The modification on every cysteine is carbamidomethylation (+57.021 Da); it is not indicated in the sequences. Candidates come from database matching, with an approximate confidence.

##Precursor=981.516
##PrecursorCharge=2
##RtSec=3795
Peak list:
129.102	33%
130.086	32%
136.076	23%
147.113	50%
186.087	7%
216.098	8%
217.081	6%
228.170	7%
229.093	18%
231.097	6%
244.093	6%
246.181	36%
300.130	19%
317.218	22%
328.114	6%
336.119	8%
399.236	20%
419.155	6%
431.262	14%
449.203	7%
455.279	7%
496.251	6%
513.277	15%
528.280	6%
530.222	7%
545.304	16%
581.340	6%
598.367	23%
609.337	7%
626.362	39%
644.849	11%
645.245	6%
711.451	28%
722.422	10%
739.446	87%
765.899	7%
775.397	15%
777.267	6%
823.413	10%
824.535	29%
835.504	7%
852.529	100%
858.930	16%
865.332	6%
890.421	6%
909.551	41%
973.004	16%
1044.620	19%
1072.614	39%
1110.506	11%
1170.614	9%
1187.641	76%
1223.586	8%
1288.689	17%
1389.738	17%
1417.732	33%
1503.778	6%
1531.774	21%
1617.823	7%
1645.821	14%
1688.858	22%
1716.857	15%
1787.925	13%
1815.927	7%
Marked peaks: {"129.102": "y1-H2O", "130.086": "y1-NH3", "136.076": "Imm-Y", "147.113": "y1", "186.087": "internal-NA", "216.098": "internal-EN-CO", "217.081": "internal-DT", "228.170": "y2-H2O", "229.093": "internal-NN", "231.097": "internal-TE", "244.093": "internal-EN", "246.181": "y2", "300.130": "internal-NNA", "317.218": "y3", "336.119": "internal-GYD", "399.236": "b3", "431.262": "y4", "449.203": "internal-LGYD", "455.279": "b8++", "496.251": "b4-NH3", "513.277": "b4", "528.280": "y5-NH3", "545.304": "y5", "598.367": "a5", "609.337": "b5-NH3", "626.362": "b5", "644.849": "b11++", "711.451": "a6", "722.422": "b6-NH3", "739.446": "b6", "775.397": "y7", "823.413": "b14++", "824.535": "a7", "835.504": "b7-NH3", "852.529": "b7", "858.930": "b15++", "890.421": "y8", "909.551": "b8", "973.004": "precursor-NH3++", "1044.620": "a9", "1072.614": "b9", "1110.506": "y10", "1170.614": "b10-NH3", "1187.641": "b10", "1223.586": "y11", "1288.689": "b11", "1389.738": "a12", "1417.732": "b12", "1503.778": "a13", "1531.774": "b13", "1617.823": "a14", "1645.821": "b14", "1688.858": "a15", "1716.857": "b15", "1787.925": "y16-H2O", "1815.927": "b16"}
Sequences that fit: {"RIENIILGYDTENNAVK": 0.99}
PTMs: none | Theoretical neutral mass: 1961.0218 Da | Explained intensity: 96% | Bonds covered: 14 of 16 | Protein match: Formate--tetrahydrofolate ligase (fhs, Q73RR6) | Position in protein: 216-232 | Protein's organism: Treponema denticola

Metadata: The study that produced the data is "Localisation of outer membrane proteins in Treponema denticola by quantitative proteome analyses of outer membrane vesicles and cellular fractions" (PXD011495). The sample originates from Treponema denticola ATCC 35405. SDS-PAGE for 6 min, in-gel trypsin digestion, Orbitrap (Q Exactive) LC-MS/MS, label-free quantification with MaxQuant. Experimental condition: strain: ATCC 35405. Proteins were proteolysed with trypsin. The instrument in this experiment was Q Exactive.